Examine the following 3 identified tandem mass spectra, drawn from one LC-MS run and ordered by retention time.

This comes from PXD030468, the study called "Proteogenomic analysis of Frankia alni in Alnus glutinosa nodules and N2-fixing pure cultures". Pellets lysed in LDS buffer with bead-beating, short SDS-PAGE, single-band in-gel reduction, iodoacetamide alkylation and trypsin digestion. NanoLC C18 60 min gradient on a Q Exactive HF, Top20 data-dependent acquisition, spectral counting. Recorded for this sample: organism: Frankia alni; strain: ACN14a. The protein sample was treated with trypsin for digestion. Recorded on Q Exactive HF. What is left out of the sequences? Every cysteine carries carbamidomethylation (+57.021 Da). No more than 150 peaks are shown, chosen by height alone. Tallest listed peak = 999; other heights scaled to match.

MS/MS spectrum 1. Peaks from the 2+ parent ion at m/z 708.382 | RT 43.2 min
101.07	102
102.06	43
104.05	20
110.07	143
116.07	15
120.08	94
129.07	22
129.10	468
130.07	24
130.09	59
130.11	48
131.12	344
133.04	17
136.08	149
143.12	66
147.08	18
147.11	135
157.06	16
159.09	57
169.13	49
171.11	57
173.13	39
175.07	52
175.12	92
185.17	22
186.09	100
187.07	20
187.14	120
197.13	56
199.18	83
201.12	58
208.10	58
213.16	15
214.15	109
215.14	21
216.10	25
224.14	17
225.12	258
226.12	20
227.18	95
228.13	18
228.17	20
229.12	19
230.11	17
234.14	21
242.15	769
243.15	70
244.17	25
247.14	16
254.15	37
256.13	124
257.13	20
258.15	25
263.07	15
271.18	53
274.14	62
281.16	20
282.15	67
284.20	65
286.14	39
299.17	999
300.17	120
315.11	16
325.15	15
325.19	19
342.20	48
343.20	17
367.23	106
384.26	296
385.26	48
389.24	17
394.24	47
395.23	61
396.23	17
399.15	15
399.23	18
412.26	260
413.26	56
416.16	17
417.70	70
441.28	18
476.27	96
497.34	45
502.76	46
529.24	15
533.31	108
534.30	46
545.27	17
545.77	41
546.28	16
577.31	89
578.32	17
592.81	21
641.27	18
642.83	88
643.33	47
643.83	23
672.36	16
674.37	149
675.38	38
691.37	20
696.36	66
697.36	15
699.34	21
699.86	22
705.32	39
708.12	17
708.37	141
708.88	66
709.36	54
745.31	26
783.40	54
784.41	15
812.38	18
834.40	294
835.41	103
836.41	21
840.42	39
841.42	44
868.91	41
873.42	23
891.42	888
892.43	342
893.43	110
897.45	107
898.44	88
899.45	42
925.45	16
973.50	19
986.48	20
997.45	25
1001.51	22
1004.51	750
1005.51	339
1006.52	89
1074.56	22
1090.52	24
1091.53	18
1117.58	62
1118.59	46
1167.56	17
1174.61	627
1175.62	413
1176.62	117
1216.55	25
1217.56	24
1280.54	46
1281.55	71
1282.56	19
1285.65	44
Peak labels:
- 101.07: Q immonium
- 102.06: E immonium
- 129.10: y1-H2O
- 130.09: y1-NH3
- 130.11: y1-H2O iso1
- 133.04: C(cam) immonium
- 143.12: int GI-CO
- 147.11: y1
- 171.11: int GI
- 173.13: int SL-CO
- 186.09: int QG
- 199.18: int II-CO
- 201.12: int SL
- 214.15: a2
- 224.14: b2-H2O
- 225.12: b2-NH3
- 227.18: int II
- 242.15: b2
- 243.15: b2 iso1
- 258.15: y2-H2O
- 271.18: a3
- 281.16: b3-H2O
- 282.15: b3-NH3
- 284.20: int GII
- 299.17: b3
- 300.17: b3 iso1
- 315.11: int GPC
- 384.26: a4
- 385.26: a4 iso1
- 389.24: y3
- 394.24: b4-H2O
- 395.23: b4-NH3
- 396.23: b4-NH3 iso1
- 412.26: b4
- 413.26: b4 iso1
- 416.16: int GPCT
- 417.70: y7(2+)
- 476.27: y4
- 502.76: y9(2+)
- 642.83: y12-H2O(2+)
- 643.33: y12-H2O(2+) iso1
- 643.83: y12-H2O(2+) iso2
- 699.86: prec-NH3(2+)
- 834.40: y7
- 835.41: y7 iso1
- 836.41: y7 iso2
- 891.42: y8
- 892.43: y8 iso1
- 893.43: y8 iso2
- 1004.51: y9
- 1005.51: y9 iso1
- 1006.52: y9 iso2
- 1174.61: y11
- 1175.62: y11 iso1
- 1176.62: y11 iso2
- 1285.65: y12-NH3
Best candidate: IQGIIGPCTSLEK
Certainty: 99%

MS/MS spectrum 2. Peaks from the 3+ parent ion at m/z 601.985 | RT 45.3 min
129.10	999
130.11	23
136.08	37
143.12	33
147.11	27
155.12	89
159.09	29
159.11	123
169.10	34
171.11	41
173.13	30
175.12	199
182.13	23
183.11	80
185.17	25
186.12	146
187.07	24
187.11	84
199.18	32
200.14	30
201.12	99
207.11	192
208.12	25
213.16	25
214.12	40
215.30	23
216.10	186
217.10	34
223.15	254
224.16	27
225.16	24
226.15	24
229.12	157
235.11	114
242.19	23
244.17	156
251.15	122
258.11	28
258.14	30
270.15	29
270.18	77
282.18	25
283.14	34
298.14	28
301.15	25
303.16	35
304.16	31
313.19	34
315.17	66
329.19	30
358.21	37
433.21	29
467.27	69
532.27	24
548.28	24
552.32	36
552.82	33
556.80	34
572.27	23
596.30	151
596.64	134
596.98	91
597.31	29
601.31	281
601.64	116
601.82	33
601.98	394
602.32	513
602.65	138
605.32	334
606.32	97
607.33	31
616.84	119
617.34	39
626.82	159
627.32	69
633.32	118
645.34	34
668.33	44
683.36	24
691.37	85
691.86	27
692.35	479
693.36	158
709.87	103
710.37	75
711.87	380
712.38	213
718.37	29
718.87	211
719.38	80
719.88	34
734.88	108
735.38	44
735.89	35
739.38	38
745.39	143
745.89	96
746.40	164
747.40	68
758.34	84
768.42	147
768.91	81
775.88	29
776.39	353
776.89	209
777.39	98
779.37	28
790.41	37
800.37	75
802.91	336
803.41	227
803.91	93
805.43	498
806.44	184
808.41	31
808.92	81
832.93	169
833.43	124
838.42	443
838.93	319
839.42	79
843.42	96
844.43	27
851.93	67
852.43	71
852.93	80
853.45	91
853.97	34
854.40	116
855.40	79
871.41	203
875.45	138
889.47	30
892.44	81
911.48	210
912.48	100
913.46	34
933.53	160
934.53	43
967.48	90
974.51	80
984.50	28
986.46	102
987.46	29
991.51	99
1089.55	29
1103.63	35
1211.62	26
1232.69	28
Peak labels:
- 159.09: W immonium
- 175.12: y1
- 182.13: b2-H2O
- 183.11: b2-NH3
- 200.14: b2
- 258.11: int ADA
- 298.14: b3-NH3
- 303.16: y4(2+)
- 315.17: b3
- 467.27: y7(2+)
- 548.28: b11-NH3(2+)
- 552.32: y9(2+)
- 552.82: y9(2+) iso1
- 556.80: b11(2+)
- 572.27: b6
- 596.30: prec-NH3(3+)
- 596.64: prec-NH3(3+) iso1
- 596.98: prec-NH3(3+) iso2
- 601.98: prec(3+)
- 602.32: prec(3+) iso1
- 602.65: prec(3+) iso2
- 605.32: y4
- 606.32: y4 iso1
- 607.33: y4 iso2
- 616.84: y10(2+)
- 617.34: y10(2+) iso1
- 692.35: y5
- 693.36: y5 iso1
- 709.87: y12(2+)
- 710.37: y12(2+) iso1
- 745.39: y13(2+)
- 745.89: y13(2+) iso1
- 758.34: b8
- 802.91: y14(2+)
- 803.41: y14(2+) iso1
- 805.43: y6
- 806.44: y6 iso1
- 838.42: y15(2+)
- 838.93: y15(2+) iso1
- 843.42: a9
- 844.43: a9 iso1
- 854.40: b9-NH3
- 855.40: b9-NH3 iso1
- 871.41: b9
- 933.53: y7
- 934.53: y7 iso1
- 1103.63: y9
- 1232.69: y10
Best candidate: KADAGEEGLKLSPWFR
Certainty: 99%

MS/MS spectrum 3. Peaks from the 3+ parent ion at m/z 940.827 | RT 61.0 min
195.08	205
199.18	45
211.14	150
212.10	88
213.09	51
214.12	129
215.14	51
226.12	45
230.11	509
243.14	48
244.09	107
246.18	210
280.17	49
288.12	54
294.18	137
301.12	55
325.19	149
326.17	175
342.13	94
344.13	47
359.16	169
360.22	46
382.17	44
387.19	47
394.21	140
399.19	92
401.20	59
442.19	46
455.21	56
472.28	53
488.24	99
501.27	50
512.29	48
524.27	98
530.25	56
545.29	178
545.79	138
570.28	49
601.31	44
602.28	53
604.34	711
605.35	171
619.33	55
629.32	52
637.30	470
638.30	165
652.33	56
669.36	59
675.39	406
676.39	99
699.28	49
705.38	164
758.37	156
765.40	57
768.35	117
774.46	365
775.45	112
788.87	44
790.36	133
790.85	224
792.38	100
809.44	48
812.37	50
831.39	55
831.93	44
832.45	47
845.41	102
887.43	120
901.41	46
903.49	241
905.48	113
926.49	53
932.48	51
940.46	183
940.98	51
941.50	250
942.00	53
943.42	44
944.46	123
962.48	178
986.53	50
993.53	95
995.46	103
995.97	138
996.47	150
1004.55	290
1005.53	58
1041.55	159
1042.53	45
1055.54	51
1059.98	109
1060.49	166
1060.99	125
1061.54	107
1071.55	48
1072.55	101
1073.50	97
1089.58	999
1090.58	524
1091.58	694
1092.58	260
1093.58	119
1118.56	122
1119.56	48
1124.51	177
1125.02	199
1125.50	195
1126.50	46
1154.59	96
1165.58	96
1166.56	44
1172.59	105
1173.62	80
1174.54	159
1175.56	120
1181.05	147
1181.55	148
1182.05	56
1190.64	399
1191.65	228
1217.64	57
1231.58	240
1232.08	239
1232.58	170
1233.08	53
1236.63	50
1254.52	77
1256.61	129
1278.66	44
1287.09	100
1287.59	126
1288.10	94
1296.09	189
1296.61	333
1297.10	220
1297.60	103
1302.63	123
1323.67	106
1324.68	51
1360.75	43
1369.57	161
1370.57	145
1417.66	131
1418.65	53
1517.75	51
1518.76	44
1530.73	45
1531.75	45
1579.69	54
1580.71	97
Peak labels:
- 214.12: int GGV
- 246.18: y2
- 288.12: int SEA
- 360.22: y4
- 387.19: b4
- 401.20: int SEAL
- 604.34: y6
- 605.35: y6 iso1
- 629.32: b6
- 675.39: y7
- 676.39: y7 iso1
- 774.46: y8
- 792.38: b7
- 831.39: b8-H2O
- 903.49: y9
- 944.46: b9-H2O
- 962.48: b9
- 986.53: y20(2+)
- 1004.55: y10
- 1061.54: b10
- 1090.58: a11
- 1091.58: y11
- 1092.58: y11 iso1
- 1093.58: y11 iso2
- 1118.56: b11
- 1119.56: b11 iso1
- 1173.62: y12-NH3
- 1190.64: y12
- 1191.65: y12 iso1
- 1217.64: b12
- 1360.75: y14
- 1517.75: b15
- 1518.76: b15 iso1
Best candidate: VSEALEYGLVGVNEGIVSTEVAPFGGVK
Certainty: 99%